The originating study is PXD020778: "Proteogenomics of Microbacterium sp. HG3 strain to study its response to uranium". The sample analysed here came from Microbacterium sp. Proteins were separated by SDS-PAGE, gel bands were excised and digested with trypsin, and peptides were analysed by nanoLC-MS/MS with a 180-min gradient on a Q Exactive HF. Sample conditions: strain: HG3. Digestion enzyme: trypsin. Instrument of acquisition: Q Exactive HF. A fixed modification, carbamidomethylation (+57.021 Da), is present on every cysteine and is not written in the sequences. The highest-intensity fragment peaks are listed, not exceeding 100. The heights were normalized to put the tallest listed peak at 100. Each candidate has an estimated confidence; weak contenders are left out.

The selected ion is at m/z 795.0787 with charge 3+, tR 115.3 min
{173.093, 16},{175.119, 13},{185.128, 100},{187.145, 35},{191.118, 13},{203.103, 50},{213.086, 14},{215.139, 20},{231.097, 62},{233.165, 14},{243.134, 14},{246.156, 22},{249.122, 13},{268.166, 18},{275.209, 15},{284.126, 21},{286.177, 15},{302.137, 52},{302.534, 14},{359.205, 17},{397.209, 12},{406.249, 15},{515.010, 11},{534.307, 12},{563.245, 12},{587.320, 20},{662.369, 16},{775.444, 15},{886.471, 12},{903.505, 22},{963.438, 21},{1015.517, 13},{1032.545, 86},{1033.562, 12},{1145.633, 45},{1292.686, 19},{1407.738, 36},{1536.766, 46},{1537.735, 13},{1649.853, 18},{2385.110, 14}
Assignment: LATEAFTLEDFLEQLQQMKK
Chance of being right: 0.99
Mods: none
Error: +0.1 ppm
Share of listed intensity explained: 81%
Bond coverage: 14 of 19
Stretches of unproven order: L1-A2, E4-T7
Assigned peaks: [(275.21, "y2"), (406.25, "y3"), (534.31, "y4"), (662.37, "y5"), (775.44, "y6"), (903.51, "y7"), (1032.55, "y8"), (1145.63, "y9"), (1292.69, "y10"), (1407.74, "y11"), (1536.77, "y12"), (1649.85, "y13"), (185.13, "b2"), (286.18, "b3"), (886.47, "y7-NH3"), (1015.52, "y8-NH3"), (268.17, "b3-H2O"), (397.21, "b4-H2O"), (173.09, "int AT"), (187.15, "int TL-CO"), (203.10, "int TE-CO"), (213.09, "int TE-H2O"), (215.14, "int TL"), (231.10, "int TE"), (243.13, "int LE"), (249.12, "int FT"), (284.13, "int ATE-H2O"), (302.14, "int ATE")]